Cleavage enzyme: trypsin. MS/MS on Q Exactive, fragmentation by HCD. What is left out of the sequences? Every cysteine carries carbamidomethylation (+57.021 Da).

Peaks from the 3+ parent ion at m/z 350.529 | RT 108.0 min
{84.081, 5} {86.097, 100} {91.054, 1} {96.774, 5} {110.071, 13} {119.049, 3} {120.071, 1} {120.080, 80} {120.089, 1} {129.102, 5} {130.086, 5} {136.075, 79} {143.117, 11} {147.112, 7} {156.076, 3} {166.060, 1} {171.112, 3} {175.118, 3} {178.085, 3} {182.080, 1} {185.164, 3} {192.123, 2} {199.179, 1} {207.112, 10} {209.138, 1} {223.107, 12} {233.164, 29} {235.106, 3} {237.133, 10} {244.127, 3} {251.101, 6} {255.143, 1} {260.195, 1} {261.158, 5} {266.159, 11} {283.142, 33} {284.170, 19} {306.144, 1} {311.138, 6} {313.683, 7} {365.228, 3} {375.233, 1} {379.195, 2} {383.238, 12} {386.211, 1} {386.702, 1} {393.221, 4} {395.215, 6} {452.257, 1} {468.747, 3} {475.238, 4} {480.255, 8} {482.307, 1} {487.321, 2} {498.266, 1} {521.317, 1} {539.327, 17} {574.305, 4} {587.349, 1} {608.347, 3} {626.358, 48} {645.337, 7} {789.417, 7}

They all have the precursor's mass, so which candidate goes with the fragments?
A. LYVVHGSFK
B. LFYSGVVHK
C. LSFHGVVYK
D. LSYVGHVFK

Best fit: B
Count of matched b and y ions: 2 for A, 12 for B, 2 for C and 2 for D.

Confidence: confident
Assigned peaks: 84.08 [immonium K-NH3] | 86.10 [immonium L/I] | 110.07 [immonium H] | 120.08 [immonium F] | 129.10 [y1-H2O] | 130.09 [y1-NH3] | 136.08 [immonium Y] | 147.11 [y1] | 192.12 [y3^2+] | 209.14 [int. VH-CO] | 223.11 [int. YS-CO] | 233.16 [a2] | 237.13 [int. VH] | 244.13 [int. SGV] | 251.10 [int. YS] | 261.16 [b2] | 266.16 [y2-H2O] | 283.14 [int. FY-CO] | 284.17 [y2] | 311.14 [int. FY] | 313.68 [y6^2+] | 365.23 [y3-H2O] | 383.24 [y3] | 386.21 [y7-H2O^2+] | 386.70 [y7-NH3^2+] | 393.22 [int. GVVH] | 395.22 [y7^2+] | 468.75 [y8^2+] | 482.31 [y4] | 539.33 [y5] | 608.35 [y6-H2O] | 626.36 [y6] | 789.42 [y7]